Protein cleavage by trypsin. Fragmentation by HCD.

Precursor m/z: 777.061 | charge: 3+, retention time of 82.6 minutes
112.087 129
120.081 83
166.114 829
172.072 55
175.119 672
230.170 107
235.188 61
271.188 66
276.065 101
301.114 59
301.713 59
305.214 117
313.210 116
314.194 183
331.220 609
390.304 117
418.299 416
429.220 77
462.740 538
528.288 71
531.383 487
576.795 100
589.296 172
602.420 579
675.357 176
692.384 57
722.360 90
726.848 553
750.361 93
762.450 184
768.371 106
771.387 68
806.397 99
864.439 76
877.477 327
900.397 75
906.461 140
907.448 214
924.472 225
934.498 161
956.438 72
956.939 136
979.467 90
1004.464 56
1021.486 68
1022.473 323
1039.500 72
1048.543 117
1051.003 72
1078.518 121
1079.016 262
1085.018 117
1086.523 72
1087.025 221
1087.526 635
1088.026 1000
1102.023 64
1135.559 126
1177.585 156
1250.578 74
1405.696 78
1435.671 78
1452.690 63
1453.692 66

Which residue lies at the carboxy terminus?
R = arginine.

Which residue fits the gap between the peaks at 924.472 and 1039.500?
Subtraction gives 115.028, which matches the residue mass of aspartate (D) (115.027).

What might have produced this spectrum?
(tmtpro)-LLAC(cam)DGNEIDTMFVDRR [confident]

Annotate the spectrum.
166.114 -> y2^2, 175.119 -> y1, 331.220 -> y2, 602.420 -> b3, 726.848 -> y12^2, 462.740 -> y7^2, 531.383 -> b2, 418.299 -> b1, 877.477 -> b5, 1022.473 -> y8-NH3, 924.472 -> y7, 907.448 -> y7-NH3, 762.450 -> b4, 314.194 -> y2-NH3, 675.357 -> y5-NH3, 934.498 -> b6, 1177.585 -> b8, 906.461 -> y7-H2O, 956.939 -> y16^2 M+1, 112.087 -> R-NH3 immonium, 1135.559 -> y9-NH3, 390.304 -> a1, 1048.543 -> b7, 305.214 -> tag ion, 313.210 -> y2-H2O, 276.065 -> int(C(cam)D), 576.795 -> y9^2, 806.397 -> y6-NH3, 120.081 -> F immonium, 1405.696 -> b10, 1435.671 -> y12-NH3, 429.220 -> y3-NH3, 1039.500 -> y8, 956.438 -> y16^2, 528.288 -> y4-NH3, 771.387 -> parent-NH3^3, 1021.486 -> y8-H2O, 1453.692 -> y12 M+1, 1452.690 -> y12, 301.114 -> int(GNE), 692.384 -> y5, 172.072 -> int(GN)